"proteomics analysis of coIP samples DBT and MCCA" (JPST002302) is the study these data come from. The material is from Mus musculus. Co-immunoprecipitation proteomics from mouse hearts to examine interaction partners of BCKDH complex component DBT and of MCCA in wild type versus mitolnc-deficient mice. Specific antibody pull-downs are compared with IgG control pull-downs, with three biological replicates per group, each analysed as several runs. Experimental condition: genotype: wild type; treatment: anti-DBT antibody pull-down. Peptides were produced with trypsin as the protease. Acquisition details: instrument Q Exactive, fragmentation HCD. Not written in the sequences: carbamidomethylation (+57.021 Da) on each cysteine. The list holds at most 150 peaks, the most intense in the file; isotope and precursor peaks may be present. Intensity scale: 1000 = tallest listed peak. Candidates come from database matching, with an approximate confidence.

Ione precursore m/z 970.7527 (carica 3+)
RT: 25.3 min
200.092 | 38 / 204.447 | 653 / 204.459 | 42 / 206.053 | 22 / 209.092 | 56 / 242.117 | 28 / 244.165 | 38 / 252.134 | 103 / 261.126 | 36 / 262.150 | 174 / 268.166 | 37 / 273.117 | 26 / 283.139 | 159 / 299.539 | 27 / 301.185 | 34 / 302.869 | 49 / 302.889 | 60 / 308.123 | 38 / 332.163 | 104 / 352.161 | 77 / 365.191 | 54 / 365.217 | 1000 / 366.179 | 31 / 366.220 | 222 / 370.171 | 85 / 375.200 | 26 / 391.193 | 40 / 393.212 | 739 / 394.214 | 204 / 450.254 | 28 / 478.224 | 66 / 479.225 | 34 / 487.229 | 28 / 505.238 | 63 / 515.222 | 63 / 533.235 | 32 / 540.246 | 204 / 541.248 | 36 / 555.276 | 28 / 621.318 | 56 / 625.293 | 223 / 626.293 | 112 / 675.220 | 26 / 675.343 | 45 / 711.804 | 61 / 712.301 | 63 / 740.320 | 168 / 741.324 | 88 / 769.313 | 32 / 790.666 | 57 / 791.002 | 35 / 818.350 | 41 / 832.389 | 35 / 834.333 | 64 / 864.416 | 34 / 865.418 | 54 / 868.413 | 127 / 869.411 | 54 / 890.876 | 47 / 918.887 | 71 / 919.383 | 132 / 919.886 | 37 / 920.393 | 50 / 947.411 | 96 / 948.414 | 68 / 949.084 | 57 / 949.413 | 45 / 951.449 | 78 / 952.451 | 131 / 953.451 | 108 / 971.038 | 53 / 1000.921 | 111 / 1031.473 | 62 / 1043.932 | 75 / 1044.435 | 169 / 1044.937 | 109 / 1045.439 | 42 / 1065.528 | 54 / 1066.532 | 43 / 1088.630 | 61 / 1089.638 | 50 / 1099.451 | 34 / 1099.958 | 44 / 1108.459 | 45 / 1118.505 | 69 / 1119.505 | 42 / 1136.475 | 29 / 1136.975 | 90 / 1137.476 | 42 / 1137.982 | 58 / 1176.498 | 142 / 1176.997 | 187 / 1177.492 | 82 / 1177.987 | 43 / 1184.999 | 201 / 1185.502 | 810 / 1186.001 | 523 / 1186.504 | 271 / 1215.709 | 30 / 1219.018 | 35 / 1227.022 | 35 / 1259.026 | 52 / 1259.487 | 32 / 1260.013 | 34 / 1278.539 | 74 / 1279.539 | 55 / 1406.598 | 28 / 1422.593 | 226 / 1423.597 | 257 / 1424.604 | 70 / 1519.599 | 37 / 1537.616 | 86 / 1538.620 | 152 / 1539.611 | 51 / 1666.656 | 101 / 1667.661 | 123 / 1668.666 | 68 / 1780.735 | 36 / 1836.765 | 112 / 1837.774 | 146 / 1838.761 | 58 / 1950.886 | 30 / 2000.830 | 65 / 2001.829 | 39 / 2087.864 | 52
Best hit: Q[Deamidated]PAIMPGQSYGLEDGSCSYKDFSESR, very low; QPAIMPGQ[Deamidated]SYGLEDGSCSYKDFSESR, very low
Observed mass: 2909.236 Da
Matched peaks (best match):
262.150 → y2
391.193 → y3
478.224 → y4
625.293 → y5
740.320 → y6
868.413 → y7
1031.473 → y8
1118.505 → y9
1278.539 → y10
1422.593 → y12
711.804 → y12++
1537.616 → y13
769.313 → y13++
1666.656 → y14
1836.765 → y16
918.887 → y16++
1043.932 → y18++
1136.475 → y20++
1184.999 → y21++
1519.599 → y13-H2O
1099.451 → y19-NH3++
209.092 → b2-H2O
393.212 → b4-H2O
273.117 → int. GQS
283.139 → int. PGQ
308.123 → int. SYG
370.171 → int. PGQS
533.235 → int. PGQSY
394.214 → b4-H2O M+1
479.225 → y4 M+1
626.293 → y5 M+1
712.301 → y12++ M+1
741.324 → y6 M+1
869.411 → y7 M+1
919.383 → y16++ M+1
919.886 → y16++ M+2
920.393 → y16++ M+3
1044.435 → y18++ M+1
1044.937 → y18++ M+2
1045.439 → y18++ M+3
1099.958 → y19-NH3++ M+1
1119.505 → y9 M+1
1279.539 → y10 M+1
1423.597 → y12 M+1
1424.604 → y12 M+2
1538.620 → y13 M+1
1539.611 → y13 M+2
1667.661 → y14 M+1
1668.666 → y14 M+2
1837.774 → y16 M+1